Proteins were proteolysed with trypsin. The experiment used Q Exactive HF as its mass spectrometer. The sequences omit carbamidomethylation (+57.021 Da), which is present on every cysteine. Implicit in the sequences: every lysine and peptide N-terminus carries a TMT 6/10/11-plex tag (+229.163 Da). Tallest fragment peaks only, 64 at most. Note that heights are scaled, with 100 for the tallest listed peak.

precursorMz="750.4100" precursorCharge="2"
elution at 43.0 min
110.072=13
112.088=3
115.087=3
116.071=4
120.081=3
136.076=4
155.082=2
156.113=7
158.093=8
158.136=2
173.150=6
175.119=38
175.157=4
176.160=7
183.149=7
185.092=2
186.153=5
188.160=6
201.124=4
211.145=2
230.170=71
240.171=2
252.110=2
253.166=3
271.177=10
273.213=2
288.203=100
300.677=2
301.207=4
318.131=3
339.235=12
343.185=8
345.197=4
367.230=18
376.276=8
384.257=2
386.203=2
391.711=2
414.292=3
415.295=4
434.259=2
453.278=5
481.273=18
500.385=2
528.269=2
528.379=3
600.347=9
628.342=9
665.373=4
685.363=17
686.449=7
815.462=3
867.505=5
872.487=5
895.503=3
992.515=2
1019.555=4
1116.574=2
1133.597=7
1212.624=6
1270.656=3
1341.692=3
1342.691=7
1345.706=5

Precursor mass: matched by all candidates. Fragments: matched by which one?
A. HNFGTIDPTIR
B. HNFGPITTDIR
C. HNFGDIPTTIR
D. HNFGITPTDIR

B; HNFGPITTDIR. The number of matched b and y ions is 11 for A, 13 for B, 11 for C and 11 for D.

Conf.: 90%
Marked peaks:
y2+ 288.203
whole tag 230.170
y1+ 175.119
b1+ 367.230
b2+ 481.273
b4+ 685.363
imm. H 110.072
a1+ 339.235
y2-NH3+ 271.177
b3+ 628.342
a3+ 600.347
y1-NH3+ 158.093
int(PI-CO) 183.149
y10+ 1133.597
b9+ 1212.624
y8+ 872.487
a6+ 867.505
a2+ 453.278
y9+ 1019.555
imm. F 120.081
imm. R-NH3 112.088
y7+ 815.462
b6+ 895.503
int(TTD) 318.131
int(PI) 211.145
int(PITTD) 528.269
y3-NH3+ 386.203
y10-NH3+ 1116.574
int(GP) 155.082
b5++ 391.711